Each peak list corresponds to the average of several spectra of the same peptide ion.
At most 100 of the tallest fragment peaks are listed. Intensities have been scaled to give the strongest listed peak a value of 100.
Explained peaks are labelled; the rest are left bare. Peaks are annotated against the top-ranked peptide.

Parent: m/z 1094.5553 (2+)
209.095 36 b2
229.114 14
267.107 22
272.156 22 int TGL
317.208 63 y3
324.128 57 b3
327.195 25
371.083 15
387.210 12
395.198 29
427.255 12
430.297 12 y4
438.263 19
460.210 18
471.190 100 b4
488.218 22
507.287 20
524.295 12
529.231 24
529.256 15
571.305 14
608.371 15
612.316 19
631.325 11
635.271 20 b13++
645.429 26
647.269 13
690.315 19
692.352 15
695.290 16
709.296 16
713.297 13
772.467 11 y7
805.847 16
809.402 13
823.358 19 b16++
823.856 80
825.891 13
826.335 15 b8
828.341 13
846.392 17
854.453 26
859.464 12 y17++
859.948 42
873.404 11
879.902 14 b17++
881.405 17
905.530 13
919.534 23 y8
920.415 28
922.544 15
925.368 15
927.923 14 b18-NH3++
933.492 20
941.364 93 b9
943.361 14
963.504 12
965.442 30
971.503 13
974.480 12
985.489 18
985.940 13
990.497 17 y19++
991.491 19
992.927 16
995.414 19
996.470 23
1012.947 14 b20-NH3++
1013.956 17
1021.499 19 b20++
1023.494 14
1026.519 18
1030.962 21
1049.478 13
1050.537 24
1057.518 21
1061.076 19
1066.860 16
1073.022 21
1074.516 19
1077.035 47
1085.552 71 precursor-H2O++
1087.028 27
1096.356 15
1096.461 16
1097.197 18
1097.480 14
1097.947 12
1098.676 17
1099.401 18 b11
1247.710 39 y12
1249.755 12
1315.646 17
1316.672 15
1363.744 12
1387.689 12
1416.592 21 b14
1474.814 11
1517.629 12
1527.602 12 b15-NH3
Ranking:
* HADFPGSNN[Deamidated]GTGLFQTIIGLK: near certain
Modified residues: deamidation on N9; Formula: C98H150N26O31; Monoisotopic mass: 2187.0960 Da; Stretches of unproven order: H1-A2, P5-N8, G10-T11, G12-L13, Q15-T16, G19-L20

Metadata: organism=Zea mays. Precursor fragmentation: CID.